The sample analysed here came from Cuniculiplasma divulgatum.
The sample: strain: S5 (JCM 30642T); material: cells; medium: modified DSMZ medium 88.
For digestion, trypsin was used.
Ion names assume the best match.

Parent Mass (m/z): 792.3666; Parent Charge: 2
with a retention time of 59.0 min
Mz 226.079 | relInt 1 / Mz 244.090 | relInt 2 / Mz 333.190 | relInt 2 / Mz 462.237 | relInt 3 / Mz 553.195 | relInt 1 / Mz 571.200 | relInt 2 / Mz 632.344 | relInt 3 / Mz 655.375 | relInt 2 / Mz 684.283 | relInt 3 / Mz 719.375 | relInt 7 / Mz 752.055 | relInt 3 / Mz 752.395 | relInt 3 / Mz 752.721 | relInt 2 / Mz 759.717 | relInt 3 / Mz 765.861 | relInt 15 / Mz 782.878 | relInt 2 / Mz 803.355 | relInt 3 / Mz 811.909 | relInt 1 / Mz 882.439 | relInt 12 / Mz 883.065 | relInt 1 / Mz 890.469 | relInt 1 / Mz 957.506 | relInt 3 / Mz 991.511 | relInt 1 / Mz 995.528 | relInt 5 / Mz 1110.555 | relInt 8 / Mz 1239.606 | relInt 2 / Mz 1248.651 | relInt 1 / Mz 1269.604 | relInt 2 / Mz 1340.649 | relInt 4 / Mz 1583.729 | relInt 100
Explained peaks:
m/z 333.190: y(2)
m/z 462.237: y(3)
m/z 632.344: y(5)
m/z 719.375: y(6)
m/z 882.439: y(7)
m/z 995.528: y(8)
m/z 1110.555: y(9)
m/z 1239.606: y(10)
m/z 1340.649: y(11)
m/z 244.090: b(2)
m/z 226.079: b(2)-H2O
m/z 571.200: b(5)-H2O
m/z 684.283: b(6)-H2O
m/z 1583.729: p
Likeliest peptide: ENTEDLYSGIEWK (prob. 99%)
Modifications: none; Mass error: +2.2 ppm; Intensity explained: 78%; Bonds covered: 9 of 12; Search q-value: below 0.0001; Order not fixed by the main ion series: E1-N2, G9-I10, W12-K13